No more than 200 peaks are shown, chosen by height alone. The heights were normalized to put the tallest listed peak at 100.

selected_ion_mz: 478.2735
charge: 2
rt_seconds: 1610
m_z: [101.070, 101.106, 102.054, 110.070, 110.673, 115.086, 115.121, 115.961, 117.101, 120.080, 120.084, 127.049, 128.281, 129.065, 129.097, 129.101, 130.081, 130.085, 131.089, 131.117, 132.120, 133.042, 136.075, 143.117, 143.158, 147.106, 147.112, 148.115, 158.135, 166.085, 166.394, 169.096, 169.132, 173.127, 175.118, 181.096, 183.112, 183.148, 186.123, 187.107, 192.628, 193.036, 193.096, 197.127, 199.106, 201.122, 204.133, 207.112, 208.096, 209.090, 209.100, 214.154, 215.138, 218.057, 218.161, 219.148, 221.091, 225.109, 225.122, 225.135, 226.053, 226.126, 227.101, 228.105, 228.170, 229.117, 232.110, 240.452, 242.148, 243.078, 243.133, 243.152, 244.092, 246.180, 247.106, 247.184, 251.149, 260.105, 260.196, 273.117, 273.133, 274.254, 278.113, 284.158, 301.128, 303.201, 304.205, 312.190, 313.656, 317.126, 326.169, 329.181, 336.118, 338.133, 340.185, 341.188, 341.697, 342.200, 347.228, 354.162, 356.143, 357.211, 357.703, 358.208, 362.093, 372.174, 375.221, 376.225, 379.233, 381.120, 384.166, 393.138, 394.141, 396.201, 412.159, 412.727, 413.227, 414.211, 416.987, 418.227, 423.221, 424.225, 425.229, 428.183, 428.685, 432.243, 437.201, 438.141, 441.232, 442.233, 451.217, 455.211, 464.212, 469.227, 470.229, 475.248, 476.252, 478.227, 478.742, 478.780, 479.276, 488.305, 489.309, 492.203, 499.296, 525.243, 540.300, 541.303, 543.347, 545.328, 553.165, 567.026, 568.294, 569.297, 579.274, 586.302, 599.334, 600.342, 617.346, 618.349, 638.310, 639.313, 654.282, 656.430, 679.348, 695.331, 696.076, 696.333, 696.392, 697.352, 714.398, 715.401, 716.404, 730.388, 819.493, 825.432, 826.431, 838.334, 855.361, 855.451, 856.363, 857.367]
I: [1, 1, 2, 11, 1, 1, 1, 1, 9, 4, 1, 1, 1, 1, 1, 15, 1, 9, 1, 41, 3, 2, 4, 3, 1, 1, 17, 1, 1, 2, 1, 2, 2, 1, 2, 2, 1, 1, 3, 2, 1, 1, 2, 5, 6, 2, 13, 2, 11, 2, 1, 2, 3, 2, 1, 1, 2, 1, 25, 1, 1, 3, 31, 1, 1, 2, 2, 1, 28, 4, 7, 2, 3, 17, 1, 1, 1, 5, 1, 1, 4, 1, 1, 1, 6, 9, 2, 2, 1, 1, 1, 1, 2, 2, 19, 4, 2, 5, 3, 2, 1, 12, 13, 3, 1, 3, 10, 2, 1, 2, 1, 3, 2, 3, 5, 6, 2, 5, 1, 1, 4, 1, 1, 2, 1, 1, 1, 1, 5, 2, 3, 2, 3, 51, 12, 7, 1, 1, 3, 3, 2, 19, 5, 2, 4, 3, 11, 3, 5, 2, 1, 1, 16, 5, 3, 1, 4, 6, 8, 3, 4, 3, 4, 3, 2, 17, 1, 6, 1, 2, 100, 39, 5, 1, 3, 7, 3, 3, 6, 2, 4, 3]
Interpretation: IQPEIEVK (99%)
PTMs: none
Molecular formula: C43H74N10O14
Precursor error: -6.4 ppm
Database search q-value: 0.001
Taxon: Flavobacterium johnsoniae
Observed mass: 954.532 Da
Peak identities:
y1 +K: 147.112
y2 +V: 246.180
y3 +E: 375.221
y4 +I: 488.305
y5 +E: 617.346
y6 +P: 714.398
y6(2+): 357.703
b2 +IQ: 242.148
y1-H2O: 129.101
y1-NH3: 130.085
y2-H2O: 228.170
y3-H2O: 357.211
y5-H2O: 599.334
y6-H2O: 696.392
y7-NH3: 825.432
y7-H2O(2+): 412.727
b2-NH3: 225.122
b4-NH3: 451.217
a2: 214.154
internal-PEI: 340.185
internal-IEV: 342.200
internal-EIE-H2O: 354.162
internal-EIE: 372.174
internal-PEIE: 469.227
internal-PEIEV: 568.294
immonium Q: 101.070
immonium K: 101.106
immonium E: 102.054
y1-NH3 13C: 131.089
y1 13C: 148.115
b2-NH3 13C: 226.126
b2 13C: 243.152
y2 13C: 247.184
internal-PEI 13C: 341.188
y6(2+) 13C: 358.208
y3 13C: 376.225
y7-H2O(2+) 13C: 413.227
internal-PEIE 13C: 470.229
y4 13C: 489.309
internal-PEIEV 13C: 569.297
y5 13C: 618.349
y6 13C: 715.401
y6 13C2: 716.404
y7-NH3 13C: 826.431
Probable second peptide in the scan: HYLPVSIK/2 at m/z 478.78, with y2 260.196, b2 301.128, y3 347.228, b3 414.211, y5 543.347, y6 656.430, y7 819.493

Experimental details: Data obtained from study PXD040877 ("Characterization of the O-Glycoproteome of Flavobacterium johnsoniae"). Species sampled: Flavobacterium johnsoniae UW101. Experimental condition: strain: UW101; material: soluble fraction; extract: SDS-PAGE gel bands, trypsin digest. Cleaved with trypsin. The mass spectrometer was Orbitrap Fusion Lumos.